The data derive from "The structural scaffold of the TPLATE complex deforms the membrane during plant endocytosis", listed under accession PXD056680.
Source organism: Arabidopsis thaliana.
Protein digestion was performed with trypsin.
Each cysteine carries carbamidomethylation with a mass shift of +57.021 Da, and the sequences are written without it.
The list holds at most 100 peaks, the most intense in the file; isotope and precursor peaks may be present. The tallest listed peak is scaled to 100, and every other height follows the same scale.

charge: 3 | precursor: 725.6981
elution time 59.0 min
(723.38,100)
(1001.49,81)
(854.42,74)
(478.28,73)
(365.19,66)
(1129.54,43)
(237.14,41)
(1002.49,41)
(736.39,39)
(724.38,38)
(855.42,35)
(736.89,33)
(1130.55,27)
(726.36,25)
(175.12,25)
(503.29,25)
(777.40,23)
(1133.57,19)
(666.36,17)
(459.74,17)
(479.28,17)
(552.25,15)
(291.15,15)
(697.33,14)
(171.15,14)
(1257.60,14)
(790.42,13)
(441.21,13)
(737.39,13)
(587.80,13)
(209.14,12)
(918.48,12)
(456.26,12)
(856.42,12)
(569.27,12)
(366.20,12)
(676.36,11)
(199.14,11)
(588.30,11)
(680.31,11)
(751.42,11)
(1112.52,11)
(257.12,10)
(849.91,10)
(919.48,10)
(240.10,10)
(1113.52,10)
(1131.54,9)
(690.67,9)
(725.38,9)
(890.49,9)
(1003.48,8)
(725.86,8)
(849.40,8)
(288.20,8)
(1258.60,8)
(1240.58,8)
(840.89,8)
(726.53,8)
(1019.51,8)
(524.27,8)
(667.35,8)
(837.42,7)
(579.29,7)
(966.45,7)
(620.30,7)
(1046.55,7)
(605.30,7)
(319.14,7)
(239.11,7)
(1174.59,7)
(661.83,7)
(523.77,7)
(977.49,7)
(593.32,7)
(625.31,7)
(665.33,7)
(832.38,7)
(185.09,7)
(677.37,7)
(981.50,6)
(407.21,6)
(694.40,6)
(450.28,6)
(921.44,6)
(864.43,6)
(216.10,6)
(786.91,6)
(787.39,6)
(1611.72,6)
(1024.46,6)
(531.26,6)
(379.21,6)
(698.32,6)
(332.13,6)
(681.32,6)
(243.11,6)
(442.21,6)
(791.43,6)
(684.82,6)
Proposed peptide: no reliable match